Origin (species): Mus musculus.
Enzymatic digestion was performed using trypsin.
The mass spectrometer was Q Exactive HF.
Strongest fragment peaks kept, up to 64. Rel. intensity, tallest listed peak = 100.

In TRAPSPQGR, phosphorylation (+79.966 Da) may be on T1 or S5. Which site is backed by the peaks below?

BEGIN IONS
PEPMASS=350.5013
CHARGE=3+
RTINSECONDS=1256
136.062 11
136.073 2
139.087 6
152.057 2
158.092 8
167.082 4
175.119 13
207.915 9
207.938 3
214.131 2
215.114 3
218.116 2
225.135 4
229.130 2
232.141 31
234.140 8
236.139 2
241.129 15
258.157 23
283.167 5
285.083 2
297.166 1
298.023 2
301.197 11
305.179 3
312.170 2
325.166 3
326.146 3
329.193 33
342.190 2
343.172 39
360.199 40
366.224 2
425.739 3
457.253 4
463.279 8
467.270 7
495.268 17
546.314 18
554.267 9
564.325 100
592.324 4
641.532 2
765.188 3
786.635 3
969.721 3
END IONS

S5 is the site: TRAPS[Phospho]PQGR. There is a fit between b2 at 258.157 and b3 at 329.193 and S5, and none between b2 at 258.157 and b3 at 329.193 and T1.

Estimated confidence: secure
Fragment assignments:
mz,ion
158.092,y1-NH3
175.119,y1
214.131,y2-H2O
215.114,y2-NH3
229.130,y4++
232.141,y2
241.129,b2-NH3
258.157,b2
301.197,a3
312.170,b3-NH3
329.193,b3
342.190,y3-H2O
343.172,y3-NH3
360.199,y3
425.739,y8-H3PO4++
457.253,y4
495.268,b5-H3PO4
592.324,b6-H3PO4